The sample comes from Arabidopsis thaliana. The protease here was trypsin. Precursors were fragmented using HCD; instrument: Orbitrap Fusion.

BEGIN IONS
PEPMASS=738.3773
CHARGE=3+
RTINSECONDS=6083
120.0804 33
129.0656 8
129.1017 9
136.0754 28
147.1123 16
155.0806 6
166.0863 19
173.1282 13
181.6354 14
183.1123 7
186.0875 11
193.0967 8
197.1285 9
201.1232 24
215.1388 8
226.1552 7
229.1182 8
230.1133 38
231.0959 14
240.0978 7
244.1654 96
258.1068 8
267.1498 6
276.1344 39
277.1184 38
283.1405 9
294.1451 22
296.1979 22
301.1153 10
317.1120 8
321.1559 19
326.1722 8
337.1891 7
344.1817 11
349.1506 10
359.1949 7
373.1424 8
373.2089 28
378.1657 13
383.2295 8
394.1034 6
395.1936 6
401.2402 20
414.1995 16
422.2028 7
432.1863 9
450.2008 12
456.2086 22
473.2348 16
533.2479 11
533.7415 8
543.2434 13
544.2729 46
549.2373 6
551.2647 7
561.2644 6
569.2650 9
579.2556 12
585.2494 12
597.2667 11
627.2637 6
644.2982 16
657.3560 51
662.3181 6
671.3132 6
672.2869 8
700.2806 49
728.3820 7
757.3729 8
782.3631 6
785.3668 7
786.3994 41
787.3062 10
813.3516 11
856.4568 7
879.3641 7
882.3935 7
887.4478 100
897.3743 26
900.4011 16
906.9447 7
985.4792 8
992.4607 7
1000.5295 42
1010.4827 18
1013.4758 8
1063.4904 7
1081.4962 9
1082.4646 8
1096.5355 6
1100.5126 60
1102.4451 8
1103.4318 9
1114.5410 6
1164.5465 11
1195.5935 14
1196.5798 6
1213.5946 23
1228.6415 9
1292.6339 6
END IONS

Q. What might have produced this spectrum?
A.
1. VTLSPTEQEDIITELANDPK, 0.99

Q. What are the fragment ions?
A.
y1-H2O	129.10
y1	147.11
a2	173.13
b2-H2O	183.11
internal AN	186.09
internal TL-H2O	197.13
b2	201.12
internal TL	215.14
y2-H2O	226.16
internal DI	229.12
internal EQ-CO	230.11
internal TE	231.10
internal EQ-H2O	240.10
y2	244.17
internal EQ	258.11
b3-H2O	296.20
internal AND	301.12
internal ITE-H2O	326.17
internal ITE	344.18
y3	359.19
b4-H2O	383.23
b4	401.24
internal LAND	414.20
y4-NH3	456.21
y4	473.23
y5	544.27
internal PTEQE	585.25
y6	657.36
internal PTEQED	700.28
b7	728.38
y7	786.40
y8	887.45
y16^2	906.94
b9	985.48
y9	1000.53
b10	1100.51
b11-H2O	1195.59
b11	1213.59
y11	1228.64

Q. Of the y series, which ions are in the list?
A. y1, y2, y3, y4, y5, y6, y7, y8, y9, y11 and y16.

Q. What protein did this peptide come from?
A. CCR4-NOT transcription complex subunit 11 (NOT11, B4F7N8), residues 277 to 296; number of other genes with the same peptide: 3.

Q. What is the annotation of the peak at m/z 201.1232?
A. The m/z 201.1232 peak is b2, meaning the first 2 residues (VT), charge 1+.

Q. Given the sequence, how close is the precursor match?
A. The m/z calculates to 738.3776, so the error is -0.5 ppm.